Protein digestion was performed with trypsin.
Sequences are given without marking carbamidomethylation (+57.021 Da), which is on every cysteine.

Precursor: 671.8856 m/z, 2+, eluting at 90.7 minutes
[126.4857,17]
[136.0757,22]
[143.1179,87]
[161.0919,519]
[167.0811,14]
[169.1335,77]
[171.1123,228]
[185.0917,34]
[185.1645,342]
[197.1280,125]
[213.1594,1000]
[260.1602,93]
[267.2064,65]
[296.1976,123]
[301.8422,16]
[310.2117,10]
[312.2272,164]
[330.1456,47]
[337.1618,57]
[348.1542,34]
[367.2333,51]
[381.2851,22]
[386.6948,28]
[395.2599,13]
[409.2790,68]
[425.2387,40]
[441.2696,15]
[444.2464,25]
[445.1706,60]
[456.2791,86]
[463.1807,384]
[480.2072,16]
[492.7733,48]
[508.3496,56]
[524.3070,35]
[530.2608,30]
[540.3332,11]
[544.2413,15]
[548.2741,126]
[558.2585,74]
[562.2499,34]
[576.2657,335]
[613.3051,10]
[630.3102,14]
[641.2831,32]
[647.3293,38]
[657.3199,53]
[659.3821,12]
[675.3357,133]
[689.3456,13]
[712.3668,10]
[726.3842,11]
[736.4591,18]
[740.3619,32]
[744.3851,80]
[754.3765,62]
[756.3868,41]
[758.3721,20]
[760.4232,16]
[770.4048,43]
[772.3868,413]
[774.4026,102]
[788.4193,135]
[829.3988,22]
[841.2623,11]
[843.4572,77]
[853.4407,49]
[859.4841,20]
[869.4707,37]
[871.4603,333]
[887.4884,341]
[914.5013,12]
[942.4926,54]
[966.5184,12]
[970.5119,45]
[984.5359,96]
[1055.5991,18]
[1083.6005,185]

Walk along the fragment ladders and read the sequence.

A neutral mass of 1341.757 Da follows from the precursor at m/z 671.8856 with charge 2+.

y ions read from the C-terminal end; the starting point is water plus a proton (19.018):
y2 161.0919: +142.0741 = a mass that would fit A + A
y3 260.1602: +99.0683 = V
y5 456.2791: +196.1189 = possibly P + V
Gap between the last y ion and the whole peptide (MH+): 886.48 = residues not identified by this step

Start at 1.007 (a proton) and follow the b series from the N-terminus:
b2 213.1594: +212.1521 = possibly L/I + V
b3 312.2272: +99.0678 = V
b4 409.2790: +97.0518 = P
b6 659.3821: +250.1031 = possibly S + Y
b7 774.4026: +115.0205 = D
b8 887.4884: +113.0858 = L/I
b9 984.5359: +97.0475 = P
b10 1083.6005: +99.0646 = V
Between the last b ion and the whole peptide (MH+ - H2O): 241.15 = possibly L/I + Q

Sequence with mass gaps: <212.1521>VP<250.1031>DLPVV<142.0741>. L is written for L/I.

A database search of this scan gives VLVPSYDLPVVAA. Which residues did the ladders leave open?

212.1521 Da is VL, whose residues add up to 212.152.
250.1031 Da is SY, whose residues add up to 250.095.
142.0741 Da is AA, whose residues add up to 142.074.
The whole peptide comes to 1341.754 Da, against 1341.757 measured.

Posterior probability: 99%
Fragment annotation:
| m/z | ion |
|---|---|
| 161.0919 | y(2) |
| 260.1602 | y(3) |
| 456.2791 | y(5) |
| 213.1594 | b(2) |
| 312.2272 | b(3) |
| 409.2790 | b(4) |
| 659.3821 | b(6) |
| 774.4026 | b(7) |
| 887.4884 | b(8) |
| 984.5359 | b(9) |
| 1083.6005 | b(10) |
| 756.3868 | b(7)-H2O |
| 869.4707 | b(8)-H2O |
| 966.5184 | b(9)-H2O |
| 185.1645 | a(2) |
| 381.2851 | a(4) |
| 143.1179 | internal-VA-CO |
| 167.0811 | internal-PS-H2O |
| 169.1335 | internal-VP-CO |
| 171.1123 | internal-VA |
| 185.0917 | internal-PS |
| 197.1280 | internal-VP |
| 296.1976 | internal-PVV |
| 310.2117 | internal-LVP |
| 330.1456 | internal-PSY-H2O |
| 348.1542 | internal-PSY |
| 367.2333 | internal-PVVA |
| 425.2387 | internal-DLPV |
| 463.1807 | internal-PSYD |
| 576.2657 | internal-PSYDL |
| 136.0757 | immonium Y |